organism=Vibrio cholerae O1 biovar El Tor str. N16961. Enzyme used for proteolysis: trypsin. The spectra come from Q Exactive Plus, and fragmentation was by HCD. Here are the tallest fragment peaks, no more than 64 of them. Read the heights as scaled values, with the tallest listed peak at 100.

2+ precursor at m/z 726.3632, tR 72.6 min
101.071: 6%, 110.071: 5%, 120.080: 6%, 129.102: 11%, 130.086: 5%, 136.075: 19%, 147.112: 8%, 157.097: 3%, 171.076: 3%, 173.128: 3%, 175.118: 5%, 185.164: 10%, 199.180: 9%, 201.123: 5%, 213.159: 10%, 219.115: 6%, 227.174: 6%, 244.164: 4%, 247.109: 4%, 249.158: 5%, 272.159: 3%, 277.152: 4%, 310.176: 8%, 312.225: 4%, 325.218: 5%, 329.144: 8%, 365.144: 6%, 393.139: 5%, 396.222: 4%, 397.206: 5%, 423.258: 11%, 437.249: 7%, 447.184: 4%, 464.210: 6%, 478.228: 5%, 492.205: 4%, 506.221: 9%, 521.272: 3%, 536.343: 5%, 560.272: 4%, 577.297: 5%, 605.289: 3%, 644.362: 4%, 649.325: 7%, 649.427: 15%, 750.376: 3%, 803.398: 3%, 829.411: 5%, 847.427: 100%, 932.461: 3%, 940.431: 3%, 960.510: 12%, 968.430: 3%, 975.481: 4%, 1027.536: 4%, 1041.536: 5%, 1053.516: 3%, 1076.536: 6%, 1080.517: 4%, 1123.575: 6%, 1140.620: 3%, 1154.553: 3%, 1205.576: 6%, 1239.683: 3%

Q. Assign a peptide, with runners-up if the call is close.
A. VGGDYLPTPDVYR - 99%

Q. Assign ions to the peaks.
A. 129.102 -> a2, 136.075 -> imm(Y), 157.097 -> b2, 175.118 -> y1, 249.158 -> int. YL-CO, 277.152 -> int. YL, 329.144 -> b4, 393.139 -> int. GGDY, 437.249 -> y3, 464.210 -> a5, 492.205 -> b5, 577.297 -> a6, 605.289 -> b6, 649.325 -> y5, 750.376 -> y6, 803.398 -> b8, 829.411 -> y7-H2O, 847.427 -> y7, 960.510 -> y8, 1123.575 -> y9

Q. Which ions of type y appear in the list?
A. y1, y3, y5, y6, y7, y8 and y9.